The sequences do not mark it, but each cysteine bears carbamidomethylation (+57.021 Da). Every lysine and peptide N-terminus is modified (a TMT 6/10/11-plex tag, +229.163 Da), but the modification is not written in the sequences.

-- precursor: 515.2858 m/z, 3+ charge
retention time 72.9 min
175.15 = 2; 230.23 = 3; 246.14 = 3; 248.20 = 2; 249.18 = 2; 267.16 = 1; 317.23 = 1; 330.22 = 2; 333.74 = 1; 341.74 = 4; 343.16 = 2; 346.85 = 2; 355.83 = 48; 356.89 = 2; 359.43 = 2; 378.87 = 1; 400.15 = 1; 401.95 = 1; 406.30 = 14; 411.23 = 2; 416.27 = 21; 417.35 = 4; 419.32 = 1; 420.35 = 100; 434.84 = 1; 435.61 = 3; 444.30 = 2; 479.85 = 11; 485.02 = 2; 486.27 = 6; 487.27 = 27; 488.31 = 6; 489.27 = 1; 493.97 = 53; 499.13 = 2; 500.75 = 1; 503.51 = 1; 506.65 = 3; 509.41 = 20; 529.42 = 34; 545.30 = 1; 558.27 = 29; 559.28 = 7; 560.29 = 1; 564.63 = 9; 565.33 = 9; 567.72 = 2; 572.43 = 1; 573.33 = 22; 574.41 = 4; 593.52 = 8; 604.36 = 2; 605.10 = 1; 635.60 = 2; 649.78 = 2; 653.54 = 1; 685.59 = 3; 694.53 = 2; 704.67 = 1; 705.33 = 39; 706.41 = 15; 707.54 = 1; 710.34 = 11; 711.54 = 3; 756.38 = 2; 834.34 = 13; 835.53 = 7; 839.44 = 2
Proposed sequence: LTEHEFAAGLAR, probability 0.50; else LTEHEFAAGIAR, probability 0.50
Leucine and isoleucine cannot be told apart here.
Observed mass: 1542.836 Da
Explained peaks (top candidate): {"y1": 175.15, "y2": 246.14, "b4(2+)": 355.83, "y4 or a2": 416.27, "b5(2+)": 420.35, "y9(2+)": 486.27, "y5": 487.27, "y5+i": 488.31, "b6(2+)": 493.97, "precursor-H2O(3+)": 509.41, "b7(2+)": 529.42, "y6": 558.27, "y6+i": 559.28, "b8(2+)": 564.63, "b3": 573.33, "b3+i": 574.41, "b9(2+)": 593.52, "b10(2+)": 649.78, "b11(2+)": 685.59, "y7": 705.33, "y7+i": 706.41, "b4": 710.34, "y8": 834.34, "y8+i": 835.53}

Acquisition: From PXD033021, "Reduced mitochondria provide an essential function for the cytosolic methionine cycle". The sample was sourced from Paratrimastix pyriformis. Conditions of this sample: material: cells; tmt channels: differential centrifugation subcellular fractions (LOPIT). Protein cleavage by trypsin. Tandem mass spectra were obtained on Orbitrap Fusion by means of CID fragmentation. Fragment m/z values are accurate only to about 0.5.